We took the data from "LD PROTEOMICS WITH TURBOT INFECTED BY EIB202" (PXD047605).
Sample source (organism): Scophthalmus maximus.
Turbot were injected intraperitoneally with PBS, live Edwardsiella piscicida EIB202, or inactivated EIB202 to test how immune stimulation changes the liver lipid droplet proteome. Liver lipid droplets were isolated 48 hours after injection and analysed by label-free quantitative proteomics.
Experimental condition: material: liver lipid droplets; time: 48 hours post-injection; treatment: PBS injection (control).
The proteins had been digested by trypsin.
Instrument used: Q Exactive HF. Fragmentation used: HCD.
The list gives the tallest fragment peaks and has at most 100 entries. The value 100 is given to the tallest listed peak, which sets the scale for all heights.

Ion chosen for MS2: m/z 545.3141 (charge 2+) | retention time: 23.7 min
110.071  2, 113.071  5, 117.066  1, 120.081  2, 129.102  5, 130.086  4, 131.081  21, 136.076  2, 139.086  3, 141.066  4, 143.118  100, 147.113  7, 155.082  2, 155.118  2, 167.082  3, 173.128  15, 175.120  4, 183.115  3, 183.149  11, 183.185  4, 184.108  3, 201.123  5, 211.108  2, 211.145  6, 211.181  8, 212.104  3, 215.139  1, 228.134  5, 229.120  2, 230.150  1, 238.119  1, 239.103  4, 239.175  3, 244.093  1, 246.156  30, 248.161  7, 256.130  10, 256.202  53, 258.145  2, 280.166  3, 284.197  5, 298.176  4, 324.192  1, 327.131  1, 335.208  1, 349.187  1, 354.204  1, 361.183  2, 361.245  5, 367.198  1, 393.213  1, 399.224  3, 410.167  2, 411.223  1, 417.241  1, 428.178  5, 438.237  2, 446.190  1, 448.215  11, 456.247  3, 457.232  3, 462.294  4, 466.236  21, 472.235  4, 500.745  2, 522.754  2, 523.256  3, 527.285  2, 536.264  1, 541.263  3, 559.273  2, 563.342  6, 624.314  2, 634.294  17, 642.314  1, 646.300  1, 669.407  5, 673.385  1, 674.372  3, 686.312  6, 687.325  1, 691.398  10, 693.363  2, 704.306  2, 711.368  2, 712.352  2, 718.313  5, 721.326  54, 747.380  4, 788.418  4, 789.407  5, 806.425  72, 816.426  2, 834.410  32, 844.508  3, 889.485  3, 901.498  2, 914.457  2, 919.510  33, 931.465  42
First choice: [Carbamidomethyl]-LLDQTTLTK
Probability: 0.80
Observed mass: 1088.614 Da
What each peak is: [(129.102, "y1-H2O"), (130.086, "y1-NH3"), (143.118, "a1"), (147.113, "y1"), (201.123, "LD-CO internal"), (215.139, "TL internal"), (229.120, "LD internal"), (230.150, "y2-H2O"), (244.093, "DQ internal"), (248.161, "y2"), (256.202, "a2"), (284.197, "b2"), (361.245, "y3"), (399.224, "b3"), (446.190, "DQTT internal"), (462.294, "y4"), (527.285, "b4"), (563.342, "y5"), (673.385, "y6-H2O"), (674.372, "y6-NH3"), (691.398, "y6"), (711.368, "b6-H2O"), (712.352, "b6-NH3"), (788.418, "y7-H2O"), (806.425, "y7"), (901.498, "y8-H2O"), (919.510, "y8")]